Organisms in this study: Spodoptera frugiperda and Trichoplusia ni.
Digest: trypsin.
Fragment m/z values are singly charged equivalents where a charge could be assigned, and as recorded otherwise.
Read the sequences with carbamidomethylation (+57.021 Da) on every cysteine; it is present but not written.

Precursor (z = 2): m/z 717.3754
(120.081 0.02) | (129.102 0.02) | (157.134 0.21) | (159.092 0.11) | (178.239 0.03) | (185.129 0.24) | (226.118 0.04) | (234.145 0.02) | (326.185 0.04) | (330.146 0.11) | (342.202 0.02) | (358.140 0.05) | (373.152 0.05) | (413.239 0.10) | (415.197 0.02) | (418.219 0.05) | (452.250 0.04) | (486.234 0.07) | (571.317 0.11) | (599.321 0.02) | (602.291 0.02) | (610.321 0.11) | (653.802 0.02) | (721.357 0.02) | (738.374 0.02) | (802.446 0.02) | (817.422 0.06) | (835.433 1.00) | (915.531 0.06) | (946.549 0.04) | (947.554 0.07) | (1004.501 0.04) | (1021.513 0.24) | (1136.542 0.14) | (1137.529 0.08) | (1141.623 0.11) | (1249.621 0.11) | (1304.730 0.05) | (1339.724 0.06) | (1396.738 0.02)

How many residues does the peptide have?
It contains 13 residues.

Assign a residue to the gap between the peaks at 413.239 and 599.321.
A gap of 186.082 fits tryptophan (W), residue mass 186.079.

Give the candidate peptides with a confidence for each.
1. ALLDWPQGTFASK: 0.99

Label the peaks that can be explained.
{"120.081": "imm(F)", "129.102": "y1-H2O", "157.134": "a2", "159.092": "imm(W)", "185.129": "b2", "226.118": "PQ internal", "234.145": "y2", "342.202": "LLD internal", "413.239": "b4", "415.197": "LDW internal", "418.219": "y8++", "452.250": "y4", "599.321": "b5", "602.291": "PQGTFA internal", "610.321": "y6", "721.357": "y7-NH3", "738.374": "y7", "817.422": "y8-H2O", "835.433": "y8", "1021.513": "y9", "1136.542": "y10", "1249.621": "y11"}